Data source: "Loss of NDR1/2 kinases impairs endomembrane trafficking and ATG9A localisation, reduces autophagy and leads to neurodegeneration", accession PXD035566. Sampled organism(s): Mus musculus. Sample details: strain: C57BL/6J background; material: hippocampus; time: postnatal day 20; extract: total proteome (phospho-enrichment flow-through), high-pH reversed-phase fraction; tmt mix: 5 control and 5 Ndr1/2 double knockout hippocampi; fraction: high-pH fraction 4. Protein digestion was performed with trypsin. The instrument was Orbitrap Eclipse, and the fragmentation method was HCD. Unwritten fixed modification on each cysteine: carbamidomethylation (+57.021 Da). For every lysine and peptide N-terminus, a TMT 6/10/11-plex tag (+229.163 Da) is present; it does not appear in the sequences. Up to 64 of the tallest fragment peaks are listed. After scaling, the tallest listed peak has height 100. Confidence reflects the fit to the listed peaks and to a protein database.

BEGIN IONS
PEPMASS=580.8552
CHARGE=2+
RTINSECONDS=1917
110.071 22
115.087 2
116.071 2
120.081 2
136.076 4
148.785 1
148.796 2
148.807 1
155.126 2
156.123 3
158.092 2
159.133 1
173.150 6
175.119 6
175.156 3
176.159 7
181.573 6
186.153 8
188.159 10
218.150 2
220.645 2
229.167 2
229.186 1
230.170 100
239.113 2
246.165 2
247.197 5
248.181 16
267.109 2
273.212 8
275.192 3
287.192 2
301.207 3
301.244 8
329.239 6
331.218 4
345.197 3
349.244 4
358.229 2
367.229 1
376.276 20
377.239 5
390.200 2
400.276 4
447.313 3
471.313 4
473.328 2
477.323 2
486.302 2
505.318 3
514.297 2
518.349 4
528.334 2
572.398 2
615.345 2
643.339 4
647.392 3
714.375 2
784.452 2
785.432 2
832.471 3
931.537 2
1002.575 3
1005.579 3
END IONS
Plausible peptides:
  VAAGQEK [high]
Elemental formula: C45[13C]8H91N11[15N]2O15; Theoretical neutral mass: 1159.6967 Da; Precursor error: -0.7 ppm; Intensity explained: 44%; Bond coverage: 6 of 6; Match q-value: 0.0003; Protein match: RING finger protein 141 (Rnf141, Q99MB7); Location: 52-58; Order taken from the database: none
Identified fragments: 376.276: y1, 505.318: y2, 832.471: y6, 329.239: b1, 400.276: b2, 471.313: b3, 528.334: b4, 785.432: b6, 301.244: a1, 230.170: cleaved tag